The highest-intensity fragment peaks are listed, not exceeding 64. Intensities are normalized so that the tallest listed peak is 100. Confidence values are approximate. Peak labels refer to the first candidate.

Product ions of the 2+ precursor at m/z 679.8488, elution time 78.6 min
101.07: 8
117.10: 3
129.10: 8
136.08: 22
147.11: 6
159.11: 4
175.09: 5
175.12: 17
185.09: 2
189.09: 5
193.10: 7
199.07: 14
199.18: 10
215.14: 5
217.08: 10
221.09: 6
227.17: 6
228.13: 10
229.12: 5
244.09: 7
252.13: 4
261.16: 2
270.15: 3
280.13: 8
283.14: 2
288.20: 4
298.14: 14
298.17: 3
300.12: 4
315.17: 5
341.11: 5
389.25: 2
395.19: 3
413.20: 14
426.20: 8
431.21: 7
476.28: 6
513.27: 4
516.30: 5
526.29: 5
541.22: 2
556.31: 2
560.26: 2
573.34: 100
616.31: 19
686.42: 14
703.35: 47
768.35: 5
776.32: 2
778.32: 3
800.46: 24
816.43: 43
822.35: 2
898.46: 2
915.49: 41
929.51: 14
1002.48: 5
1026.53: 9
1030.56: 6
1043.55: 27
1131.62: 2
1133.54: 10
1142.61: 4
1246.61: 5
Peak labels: y1 175.12, y2 288.20, y3 389.25, y4 476.28, y5 573.34, y6 686.42, y7 800.46, y8 915.49, y9 1043.55, y10 1142.61, b2 217.08, y5-NH3 556.31, y8-NH3 898.46, y9-NH3 1026.53, y9-H2O^2 513.27, b2-H2O 199.07, b3-H2O 298.14, b4-H2O 426.20, b5-H2O 541.22, b7-H2O 768.35, a2 189.09, internal PS 185.09, internal TI 215.14, internal VQ 228.13, internal QD 244.09, internal SVQ 315.17, imm(Q) 101.07
Proposed sequence: ESVQDNLPSTIR [99%]
Mods: none
Calculated monoisotopic mass: 1357.6838 Da
Mass error: -0.5 ppm
Share of listed intensity explained: 53%
Bonds covered: 10 of 11
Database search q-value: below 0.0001
Source protein: Arrestin-related trafficking adapter 3 (ALY2, P47029)
Protein positions: 837-848
Protein's organism: Saccharomyces cerevisiae
Stretches of unproven order: E1-S2

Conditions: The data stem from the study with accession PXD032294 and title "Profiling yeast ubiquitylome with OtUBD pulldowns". Origin (species): Saccharomyces cerevisiae. The sample: material: whole cell lysate, affinity pulldown eluate; medium: YPD; time: mid-exponential phase. The protein sample was treated with trypsin for digestion. Instrument: Q Exactive.